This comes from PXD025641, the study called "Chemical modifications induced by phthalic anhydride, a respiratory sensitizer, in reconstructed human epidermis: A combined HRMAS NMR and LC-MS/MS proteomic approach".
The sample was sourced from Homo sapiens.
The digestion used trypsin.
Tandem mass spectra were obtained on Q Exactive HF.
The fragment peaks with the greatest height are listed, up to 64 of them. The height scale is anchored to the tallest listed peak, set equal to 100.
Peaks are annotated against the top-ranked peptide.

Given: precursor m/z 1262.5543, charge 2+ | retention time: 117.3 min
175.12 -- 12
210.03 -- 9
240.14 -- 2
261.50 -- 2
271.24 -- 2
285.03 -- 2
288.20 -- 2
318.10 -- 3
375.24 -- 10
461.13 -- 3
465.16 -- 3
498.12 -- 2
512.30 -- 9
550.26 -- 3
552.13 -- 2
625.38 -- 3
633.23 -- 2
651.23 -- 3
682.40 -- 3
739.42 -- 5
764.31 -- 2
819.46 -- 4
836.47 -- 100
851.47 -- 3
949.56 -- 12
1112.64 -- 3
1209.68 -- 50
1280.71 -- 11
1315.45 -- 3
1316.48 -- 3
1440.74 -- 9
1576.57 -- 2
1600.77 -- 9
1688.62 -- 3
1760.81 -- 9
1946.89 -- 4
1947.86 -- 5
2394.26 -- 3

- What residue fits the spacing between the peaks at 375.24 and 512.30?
  Gap of 137.06 observed, consistent with residue mass 137.06 for histidine (H).

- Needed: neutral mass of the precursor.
  Take the m/z, subtract 1.00728, multiply what remains by 2, and you get 2523.094 Da.

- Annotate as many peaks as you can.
  - 175.12: y1 +R
- 288.20: y2 +I
- 375.24: y3 +S
- 512.30: y4 +H
- 625.38: y5 +L
- 682.40: y6 +G
- 739.42: y7 +G
- 836.47: y8 +P
- 949.56: y9 +L
- 1209.68: y11 +PY
- 1280.71: y12 +A
- 1440.74: y13 +C[+57.0215]
- 1600.77: y14 +C[+57.0215]
- 1760.81: y15 +C[+57.0215]
- 764.31: b7
- 1315.45: b11
- 819.46: y8-NH3
- 318.10: internal-SDD
- 465.16: internal-SDDF
- 552.13: internal-C[+57.0215]C[+57.0215]C[+57.0215]A

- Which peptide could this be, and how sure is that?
  - ISDDFGEC[+57.0215]C[+57.0215]C[+57.0215]APYLPGGLHSIR	99%

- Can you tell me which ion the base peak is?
  Peak at m/z 836.47, assigned y8: the last 8 residues (PGGLHSIR), charge 1+.

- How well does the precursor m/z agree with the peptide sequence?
  Theoretical m/z = 1262.5563, thus error = -1.6 ppm.